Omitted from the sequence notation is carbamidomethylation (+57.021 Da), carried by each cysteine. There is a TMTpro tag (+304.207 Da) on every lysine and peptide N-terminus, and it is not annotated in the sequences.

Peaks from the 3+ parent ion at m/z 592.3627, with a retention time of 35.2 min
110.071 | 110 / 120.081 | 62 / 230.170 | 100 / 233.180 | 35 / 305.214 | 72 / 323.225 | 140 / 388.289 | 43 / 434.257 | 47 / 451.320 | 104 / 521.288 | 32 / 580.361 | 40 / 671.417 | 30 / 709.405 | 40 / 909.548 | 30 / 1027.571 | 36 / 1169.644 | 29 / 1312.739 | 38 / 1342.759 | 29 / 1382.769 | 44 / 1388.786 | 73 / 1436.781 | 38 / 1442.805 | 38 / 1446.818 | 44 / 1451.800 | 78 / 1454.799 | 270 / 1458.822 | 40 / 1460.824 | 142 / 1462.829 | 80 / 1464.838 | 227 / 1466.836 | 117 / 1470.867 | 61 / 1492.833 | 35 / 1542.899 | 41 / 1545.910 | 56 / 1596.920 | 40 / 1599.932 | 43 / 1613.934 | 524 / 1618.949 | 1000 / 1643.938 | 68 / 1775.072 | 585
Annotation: 305.214 -> tag ion; 434.257 -> b1; 451.320 -> y1; 521.288 -> b2; 580.361 -> y2; 671.417 -> y6^2+; 709.405 -> y3; 1775.072 -> parent
First choice: ESIKEEK
Match confidence: fairly confident
Elemental formula: C60[13C]21H138N12[15N]6O24 | Monoisotopic mass: 1774.0658 Da | Precursor mass error: +0.3 ppm | Share of listed intensity explained: 20% | Cleavages seen: 5 of 6 | Protein match: Translocation protein SEC62 (Sec62, Q7TP42) | Position in protein: 335-341 | Species: Rattus norvegicus | Observed mass: 1774.066 Da

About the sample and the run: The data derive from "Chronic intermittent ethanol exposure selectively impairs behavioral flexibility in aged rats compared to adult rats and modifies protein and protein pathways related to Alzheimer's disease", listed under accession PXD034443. Biological source: Rattus norvegicus. The sample: material: hippocampus; time: young adult (8 weeks old at start); tmt mix: ethanol gavage and water gavage rats; fraction: 24. Protease used: trypsin. Measurements were performed with Q Exactive HF as the instrument.